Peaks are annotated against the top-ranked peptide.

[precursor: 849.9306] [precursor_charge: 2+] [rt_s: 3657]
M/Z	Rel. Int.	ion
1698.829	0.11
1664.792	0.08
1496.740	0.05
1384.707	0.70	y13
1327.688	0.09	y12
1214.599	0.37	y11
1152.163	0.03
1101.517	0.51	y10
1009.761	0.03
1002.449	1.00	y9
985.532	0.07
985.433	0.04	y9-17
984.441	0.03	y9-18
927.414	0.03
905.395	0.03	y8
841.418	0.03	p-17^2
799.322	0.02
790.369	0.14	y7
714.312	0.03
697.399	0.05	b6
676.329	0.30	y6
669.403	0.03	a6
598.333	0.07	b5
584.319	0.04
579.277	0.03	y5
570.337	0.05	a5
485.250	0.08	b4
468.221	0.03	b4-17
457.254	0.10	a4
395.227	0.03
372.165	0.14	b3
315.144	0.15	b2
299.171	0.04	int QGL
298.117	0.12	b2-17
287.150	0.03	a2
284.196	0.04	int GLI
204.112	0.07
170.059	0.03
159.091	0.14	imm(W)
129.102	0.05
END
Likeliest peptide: WQGLIVPDNPPYDKG 0.99
Modified residues: none
Formula: C79H115N19O23
Error: +3.1 ppm
Matched intensity: 86%
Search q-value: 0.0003

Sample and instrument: The biological material was derived from Bos taurus. Immunopeptidomics of Theileria parva-infected bovine lymphocyte cell lines with defined BoLA genotypes, to identify parasite peptides presented by BoLA-I and BoLA-DR as candidate T-cell antigens. These runs hold BoLA-DR (ILA-21) eluted peptides from individual cell lines, split into pooled odd and even HPLC fractions. The peptides were not produced by a protease digestion step.